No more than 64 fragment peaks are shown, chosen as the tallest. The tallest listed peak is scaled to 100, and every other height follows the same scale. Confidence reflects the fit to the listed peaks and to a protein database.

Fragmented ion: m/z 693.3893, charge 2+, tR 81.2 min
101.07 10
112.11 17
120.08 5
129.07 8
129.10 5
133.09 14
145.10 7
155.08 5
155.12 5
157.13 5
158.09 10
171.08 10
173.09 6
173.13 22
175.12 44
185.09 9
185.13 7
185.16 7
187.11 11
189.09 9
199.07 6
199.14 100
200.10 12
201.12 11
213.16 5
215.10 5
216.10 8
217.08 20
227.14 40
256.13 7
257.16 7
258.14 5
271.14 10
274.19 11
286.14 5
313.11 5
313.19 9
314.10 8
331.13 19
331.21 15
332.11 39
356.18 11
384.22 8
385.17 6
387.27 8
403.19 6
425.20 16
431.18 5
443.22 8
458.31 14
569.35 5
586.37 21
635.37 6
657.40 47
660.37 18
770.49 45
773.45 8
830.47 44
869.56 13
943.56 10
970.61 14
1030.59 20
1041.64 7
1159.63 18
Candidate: (+26.02)-SLESLGISLEGVR (confidence 75%)
Peak assignments: y1 (175.12); y2 (274.19); y3 (331.21); y6 (660.37); y7 (773.45); y8 (830.47); y9 (943.56); y10 (1030.59); y11 (1159.63); b2 (227.14); b3 (356.18); b4 (443.22); y1-NH3 (158.09); y2-NH3 (257.16); b4-H2O (425.20); a2 (199.14); SL-CO internal (173.13); ES-CO internal (189.09); ES-H2O internal (199.07); SL internal (201.12); ES internal (217.08); SLG internal (258.14); EGV internal (286.14)

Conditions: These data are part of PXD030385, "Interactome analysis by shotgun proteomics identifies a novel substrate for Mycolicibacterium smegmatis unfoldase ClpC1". Organism of origin: Mycolicibacterium smegmatis MC2 155. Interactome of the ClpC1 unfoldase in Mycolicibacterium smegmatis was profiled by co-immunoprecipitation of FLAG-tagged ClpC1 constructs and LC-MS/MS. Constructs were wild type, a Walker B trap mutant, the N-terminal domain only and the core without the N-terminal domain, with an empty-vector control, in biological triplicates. Experimental condition: strain: MC2155; treatment: anti-FLAG co-immunoprecipitation. Protease used: trypsin. The instrument was Q Exactive.